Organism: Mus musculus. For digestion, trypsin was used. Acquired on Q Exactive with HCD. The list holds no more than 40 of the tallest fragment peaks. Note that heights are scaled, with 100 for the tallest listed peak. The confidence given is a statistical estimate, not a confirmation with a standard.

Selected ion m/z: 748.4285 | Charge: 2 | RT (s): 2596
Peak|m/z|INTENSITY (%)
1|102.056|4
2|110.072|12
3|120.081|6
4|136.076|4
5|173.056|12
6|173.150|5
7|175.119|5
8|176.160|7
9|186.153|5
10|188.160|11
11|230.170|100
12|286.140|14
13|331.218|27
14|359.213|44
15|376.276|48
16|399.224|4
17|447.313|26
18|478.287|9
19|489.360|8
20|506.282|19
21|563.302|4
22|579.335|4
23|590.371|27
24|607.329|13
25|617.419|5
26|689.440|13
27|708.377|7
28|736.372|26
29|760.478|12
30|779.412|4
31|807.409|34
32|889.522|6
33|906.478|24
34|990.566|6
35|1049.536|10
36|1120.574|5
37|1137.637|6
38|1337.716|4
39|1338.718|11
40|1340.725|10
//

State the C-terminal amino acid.
Lysine (K).

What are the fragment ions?
102.06 immonium E | 120.08 immonium F | 230.17 intact tag | 331.22 a1 | 359.21 b1 | 376.28 y1 | 447.31 y2 | 478.29 a2 | 506.28 b2 | 579.34 a3 | 590.37 y3 | 607.33 b3 | 689.44 y4 | 708.38 a4 | 736.37 b4 | 760.48 y5 | 779.41 a5 | 807.41 b5 | 889.52 y6 | 906.48 b6 | 990.57 y7 | 1049.54 b7 | 1120.57 b8 | 1137.64 y8

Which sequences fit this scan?
[+229.1629]-EFTEAVE[+14.0157]AK[+229.1629]
ID confidence: good, 90%

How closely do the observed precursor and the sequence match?
m/z calculated: 748.4241. Resulting error: +5.9 ppm.